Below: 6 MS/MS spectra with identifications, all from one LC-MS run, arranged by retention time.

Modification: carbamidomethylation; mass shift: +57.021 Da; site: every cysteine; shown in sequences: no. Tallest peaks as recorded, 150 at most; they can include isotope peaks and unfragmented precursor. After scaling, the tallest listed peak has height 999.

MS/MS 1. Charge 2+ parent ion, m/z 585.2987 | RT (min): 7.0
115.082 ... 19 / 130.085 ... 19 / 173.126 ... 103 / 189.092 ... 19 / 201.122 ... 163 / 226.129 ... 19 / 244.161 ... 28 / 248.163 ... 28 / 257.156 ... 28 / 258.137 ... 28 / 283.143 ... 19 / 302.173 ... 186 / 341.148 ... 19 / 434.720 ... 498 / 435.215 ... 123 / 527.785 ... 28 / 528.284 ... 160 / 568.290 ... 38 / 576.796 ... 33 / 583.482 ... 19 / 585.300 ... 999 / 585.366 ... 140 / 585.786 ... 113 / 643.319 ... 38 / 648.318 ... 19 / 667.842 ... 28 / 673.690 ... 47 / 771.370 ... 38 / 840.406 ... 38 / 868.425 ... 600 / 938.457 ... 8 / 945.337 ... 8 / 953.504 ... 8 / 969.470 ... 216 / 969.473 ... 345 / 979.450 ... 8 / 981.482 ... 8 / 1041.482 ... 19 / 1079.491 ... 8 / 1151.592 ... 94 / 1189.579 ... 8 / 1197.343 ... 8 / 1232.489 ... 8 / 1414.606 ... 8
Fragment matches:
y4	528.284
y5 +D	643.319
y6 +Q	771.370
y7 +P	868.425
y7++	434.720
y8 +T	969.473
b2 +SI	201.122
b3 +T	302.173
a2	173.126
precursor-NH3++	576.796
precursor++	585.300
int(PQD)	341.148
Proposed peptides: {"SITPQDPQQR": "99%"}
Theoretical neutral mass: 1168.5836 Da | Cleavages seen: 5 of 9 | Neutral mass: 1168.583 Da | Order not shown by the fragments: S1-I2, P7-R10

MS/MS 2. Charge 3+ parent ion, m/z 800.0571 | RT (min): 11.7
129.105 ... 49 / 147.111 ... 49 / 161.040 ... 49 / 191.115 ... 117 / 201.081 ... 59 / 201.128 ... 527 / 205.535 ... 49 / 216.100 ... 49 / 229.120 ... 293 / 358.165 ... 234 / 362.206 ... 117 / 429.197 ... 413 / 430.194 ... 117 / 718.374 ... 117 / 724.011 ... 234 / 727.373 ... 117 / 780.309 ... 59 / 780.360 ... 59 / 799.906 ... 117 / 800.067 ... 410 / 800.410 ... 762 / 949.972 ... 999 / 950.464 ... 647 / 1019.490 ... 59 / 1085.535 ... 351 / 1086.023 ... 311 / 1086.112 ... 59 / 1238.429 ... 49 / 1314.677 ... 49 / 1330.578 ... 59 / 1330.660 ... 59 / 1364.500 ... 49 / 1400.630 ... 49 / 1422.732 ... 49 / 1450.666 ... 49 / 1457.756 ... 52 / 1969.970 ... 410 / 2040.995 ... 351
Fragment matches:
y1 +K	147.111
y3 +SQ	362.206
y6 +HLD	727.373
y12	1457.756
y16++	949.972
y17 +A	1969.970
y18 +A	2040.995
y19++ +E	1085.535
b2 +DI	229.120
b3 +E	358.165
b4 +A	429.197
a2	201.128
int(TN)	216.100
Proposed peptides: {"DIEAAPTNEKVEMKDHLDSQK": "90%"}
Theoretical neutral mass: 2397.1482 Da | Cleavages seen: 8 of 20 | Neutral mass: 2397.149 Da | Order not shown by the fragments: D1-I2, P6-E9, K10-D15, H16-D18, S19-Q20

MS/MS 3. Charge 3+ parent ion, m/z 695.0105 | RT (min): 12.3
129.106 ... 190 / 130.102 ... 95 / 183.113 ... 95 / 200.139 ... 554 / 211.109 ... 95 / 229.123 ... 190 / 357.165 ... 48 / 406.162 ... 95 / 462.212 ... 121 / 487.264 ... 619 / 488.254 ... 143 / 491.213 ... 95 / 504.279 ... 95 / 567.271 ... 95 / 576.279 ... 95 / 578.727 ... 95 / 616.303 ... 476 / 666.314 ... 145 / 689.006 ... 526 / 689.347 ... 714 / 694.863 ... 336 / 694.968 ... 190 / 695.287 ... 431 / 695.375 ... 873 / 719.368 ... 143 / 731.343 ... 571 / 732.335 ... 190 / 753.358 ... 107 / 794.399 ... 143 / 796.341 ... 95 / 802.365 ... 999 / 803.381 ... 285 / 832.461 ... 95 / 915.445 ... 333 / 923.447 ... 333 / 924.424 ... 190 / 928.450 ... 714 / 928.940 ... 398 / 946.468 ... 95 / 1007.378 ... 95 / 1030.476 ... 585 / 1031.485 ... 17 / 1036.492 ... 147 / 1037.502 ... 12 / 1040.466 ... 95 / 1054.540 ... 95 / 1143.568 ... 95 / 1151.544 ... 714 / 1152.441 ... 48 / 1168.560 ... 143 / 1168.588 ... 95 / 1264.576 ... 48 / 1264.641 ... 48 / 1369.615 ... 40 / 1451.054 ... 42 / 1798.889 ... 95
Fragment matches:
y4	487.264
y5 +E	616.303
y6 +D	731.343
y7 +A	802.365
y8 +I	915.445
y9 +D	1030.476
y10 +I	1143.568
y16	1798.889
y17++ +G	928.450
b11	1168.560
y6-H2O++	357.165
b2-NH3	211.109
b8-NH3	794.399
b9-NH3	923.447
b9-NH3++	462.212
b11-NH3	1151.544
b11-NH3++	576.279
b12-NH3	1264.641
a2	200.139
precursor-H2O+++	689.006
y9 isotope	1031.485
Proposed peptides: {"QVGGGQRQEIDIADEPTNR": "99%"}
Theoretical neutral mass: 2082.0090 Da | Cleavages seen: 9 of 18 | Neutral mass: 2082.010 Da | Order not shown by the fragments: Q1-V2, G4-E9, P16-R19

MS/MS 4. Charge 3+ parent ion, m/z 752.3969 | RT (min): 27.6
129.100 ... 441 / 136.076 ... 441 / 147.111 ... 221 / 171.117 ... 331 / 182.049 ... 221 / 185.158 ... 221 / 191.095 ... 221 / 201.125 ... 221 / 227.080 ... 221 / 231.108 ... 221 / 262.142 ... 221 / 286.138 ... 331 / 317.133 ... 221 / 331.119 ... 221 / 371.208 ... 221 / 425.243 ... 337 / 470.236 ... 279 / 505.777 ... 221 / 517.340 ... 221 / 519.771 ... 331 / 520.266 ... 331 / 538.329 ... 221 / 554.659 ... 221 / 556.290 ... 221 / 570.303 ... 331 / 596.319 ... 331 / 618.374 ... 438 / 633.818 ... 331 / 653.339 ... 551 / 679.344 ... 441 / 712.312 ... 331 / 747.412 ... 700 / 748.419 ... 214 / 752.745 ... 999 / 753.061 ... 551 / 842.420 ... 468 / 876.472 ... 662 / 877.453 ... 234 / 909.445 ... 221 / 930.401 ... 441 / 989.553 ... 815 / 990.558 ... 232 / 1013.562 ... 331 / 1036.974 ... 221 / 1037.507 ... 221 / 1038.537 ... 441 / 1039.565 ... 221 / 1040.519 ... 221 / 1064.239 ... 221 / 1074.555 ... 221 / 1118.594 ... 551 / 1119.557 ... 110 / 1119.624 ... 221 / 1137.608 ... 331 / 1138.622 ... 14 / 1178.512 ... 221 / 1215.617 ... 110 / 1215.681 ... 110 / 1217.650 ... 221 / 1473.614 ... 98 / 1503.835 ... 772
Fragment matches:
y1 +K	147.111
y5	517.340
y6 +T	618.374
y7 +E	747.412
y8 +E	876.472
y9 +I	989.553
y10 +E	1118.594
y11 +V	1217.650
b9	842.420
b10++ +P	470.236
b11 +V	1038.537
b11++	519.771
b12 +V	1137.608
b13++ +E	633.818
b8-NH3	712.312
int(GDL)	286.138
int(DLPV)	425.243
y7 isotope	748.419
y9 isotope	990.558
Proposed peptides: {"SQGGARGDLPVVEIEETSGIIK": "90%"}
Theoretical neutral mass: 2254.1805 Da | Cleavages seen: 10 of 21 | Neutral mass: 2254.169 Da | Order not shown by the fragments: S1-L9, S18-I21

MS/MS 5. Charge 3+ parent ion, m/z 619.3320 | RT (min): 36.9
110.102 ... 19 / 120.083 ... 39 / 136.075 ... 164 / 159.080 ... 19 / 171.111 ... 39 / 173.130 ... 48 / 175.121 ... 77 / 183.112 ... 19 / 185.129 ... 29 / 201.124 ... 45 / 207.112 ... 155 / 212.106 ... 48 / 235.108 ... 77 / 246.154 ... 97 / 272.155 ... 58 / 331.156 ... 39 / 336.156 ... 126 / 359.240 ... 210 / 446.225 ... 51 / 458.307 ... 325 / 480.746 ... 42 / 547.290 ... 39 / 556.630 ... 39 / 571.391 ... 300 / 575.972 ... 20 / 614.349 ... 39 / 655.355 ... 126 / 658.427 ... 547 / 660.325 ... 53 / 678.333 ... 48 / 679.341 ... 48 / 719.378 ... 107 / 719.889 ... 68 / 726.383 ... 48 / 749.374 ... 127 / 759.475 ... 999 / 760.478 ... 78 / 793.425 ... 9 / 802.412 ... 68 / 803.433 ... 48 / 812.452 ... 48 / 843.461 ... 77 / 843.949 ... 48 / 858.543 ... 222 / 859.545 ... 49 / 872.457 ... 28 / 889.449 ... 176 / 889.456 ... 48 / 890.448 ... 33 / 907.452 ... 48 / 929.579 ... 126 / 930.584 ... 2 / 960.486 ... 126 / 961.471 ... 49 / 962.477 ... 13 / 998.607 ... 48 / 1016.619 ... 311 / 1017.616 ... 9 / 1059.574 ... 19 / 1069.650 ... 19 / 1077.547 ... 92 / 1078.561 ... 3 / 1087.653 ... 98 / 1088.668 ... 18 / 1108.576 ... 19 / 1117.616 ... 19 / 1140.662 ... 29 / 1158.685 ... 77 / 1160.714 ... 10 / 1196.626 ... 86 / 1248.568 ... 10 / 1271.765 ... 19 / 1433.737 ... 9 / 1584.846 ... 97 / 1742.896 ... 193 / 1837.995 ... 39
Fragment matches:
y1 +R	175.121
y10	1196.626
y11++ +L	655.355
y12++ +Q	719.378
y13 +F	1584.846
y15 +GT	1742.896
b2 +IG	171.111
b3 +T	272.155
b5 +FQ	547.290
y9-NH3	1108.576
imm F	120.083
Proposed peptides: {"IGTFQLAAIFDSFNRR": "90%"}
Theoretical neutral mass: 1854.9741 Da | Cleavages seen: 7 of 15 | Neutral mass: 1854.974 Da | Order not shown by the fragments: A7-R15

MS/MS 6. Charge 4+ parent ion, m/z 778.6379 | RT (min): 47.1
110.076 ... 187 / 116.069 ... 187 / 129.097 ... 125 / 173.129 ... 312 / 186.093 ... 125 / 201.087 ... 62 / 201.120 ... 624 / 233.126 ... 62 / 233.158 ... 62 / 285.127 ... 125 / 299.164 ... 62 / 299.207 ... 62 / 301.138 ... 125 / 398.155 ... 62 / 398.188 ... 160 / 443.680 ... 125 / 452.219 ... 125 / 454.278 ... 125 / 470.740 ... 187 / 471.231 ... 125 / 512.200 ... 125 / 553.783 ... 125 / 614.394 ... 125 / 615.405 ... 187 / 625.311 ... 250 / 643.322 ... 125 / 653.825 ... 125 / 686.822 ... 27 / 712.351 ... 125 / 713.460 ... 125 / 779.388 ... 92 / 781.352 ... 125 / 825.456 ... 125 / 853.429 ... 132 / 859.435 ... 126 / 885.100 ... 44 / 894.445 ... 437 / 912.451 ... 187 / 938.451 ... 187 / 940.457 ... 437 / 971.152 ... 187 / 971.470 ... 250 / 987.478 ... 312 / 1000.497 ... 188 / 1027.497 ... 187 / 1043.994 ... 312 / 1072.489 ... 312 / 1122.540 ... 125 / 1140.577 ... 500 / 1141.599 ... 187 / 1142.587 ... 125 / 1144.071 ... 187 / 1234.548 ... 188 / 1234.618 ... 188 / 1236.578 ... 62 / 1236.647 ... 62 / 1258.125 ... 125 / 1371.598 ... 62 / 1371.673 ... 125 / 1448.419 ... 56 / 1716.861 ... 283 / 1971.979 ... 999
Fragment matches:
y7	853.429
y8 +F	1000.497
y11 +HYA	1371.673
y14 +VVF	1716.861
y15++ +A	894.445
y17 +PS	1971.979
y18++ +D	1043.994
y20++ +SL	1144.071
y25+++	971.152
b2 +IS	201.120
b6	712.351
b8 +LS	912.451
b10 +LD	1140.577
b10-H2O	1122.540
b12-H2O++	653.825
a2	173.129
int(PYH)	398.188
int(PYHNL)	625.311
Proposed peptides: {"ISPYHNLSLDPSAVVFHYAFELFEGMK": "90%"}
Theoretical neutral mass: 3110.5212 Da | Cleavages seen: 11 of 26 | Neutral mass: 3110.522 Da | Order not shown by the fragments: I1-S2, P3-N6, P11-S12, V14-F16, H17-A19, E21-K27

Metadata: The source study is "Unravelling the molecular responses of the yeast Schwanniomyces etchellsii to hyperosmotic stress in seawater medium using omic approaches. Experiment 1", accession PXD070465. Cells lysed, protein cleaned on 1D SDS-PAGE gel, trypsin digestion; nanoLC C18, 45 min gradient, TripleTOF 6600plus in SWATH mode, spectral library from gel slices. The sample: organism: Schwanniomyces etchellsii; strain: CECT 11406; material: yeast cells. The sample was digested using trypsin. Spectra were acquired on TripleTOF 6600+.